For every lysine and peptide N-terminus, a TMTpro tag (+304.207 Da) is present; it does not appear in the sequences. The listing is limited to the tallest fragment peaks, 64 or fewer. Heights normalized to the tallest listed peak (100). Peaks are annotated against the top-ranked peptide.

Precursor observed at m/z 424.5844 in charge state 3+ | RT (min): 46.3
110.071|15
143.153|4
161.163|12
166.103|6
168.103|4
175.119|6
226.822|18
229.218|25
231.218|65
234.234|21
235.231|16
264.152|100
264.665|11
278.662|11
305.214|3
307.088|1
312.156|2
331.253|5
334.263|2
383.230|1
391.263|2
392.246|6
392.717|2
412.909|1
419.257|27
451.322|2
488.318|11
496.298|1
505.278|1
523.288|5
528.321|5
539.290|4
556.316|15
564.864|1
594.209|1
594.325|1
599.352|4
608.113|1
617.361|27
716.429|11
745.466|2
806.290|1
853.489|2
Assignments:
m/z 175.119: y1
m/z 488.318: y4
m/z 617.361: y5
m/z 716.429: y6
m/z 853.489: y7
m/z 419.257: b1
m/z 556.316: b2
m/z 278.662: b2 2+
m/z 392.717: b4 2+
m/z 599.352: y5-H2O
m/z 539.290: b2-NH3
m/z 391.263: a1
m/z 528.321: a2
m/z 110.071: immonium H
m/z 305.214: whole tag
Call: NHVESLLR, 0.99
Error: -0.4 ppm
Share of listed intensity explained: 31%
Bonds covered: 5 of 7
Protein: ABC transporter substrate binding protein (Bd3413, Q6MHX1)
Protein positions: 255-262
Taxon: Bdellovibrio bacteriovorus
Measured neutral mass: 1270.731 Da
Residues whose order the peaks leave open: S5-L7

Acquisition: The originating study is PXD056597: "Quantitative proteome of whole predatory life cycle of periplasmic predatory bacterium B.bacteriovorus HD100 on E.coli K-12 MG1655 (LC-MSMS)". Derived from Bdellovibrio bacteriovorus HD100. The sample: strain: HD100 and K-12 MG1655; material: cell pellet; genotype: wild type; medium: Ca/HEPES buffer. Peptides were generated by digestion with trypsin. Which instrument? Orbitrap Fusion Lumos.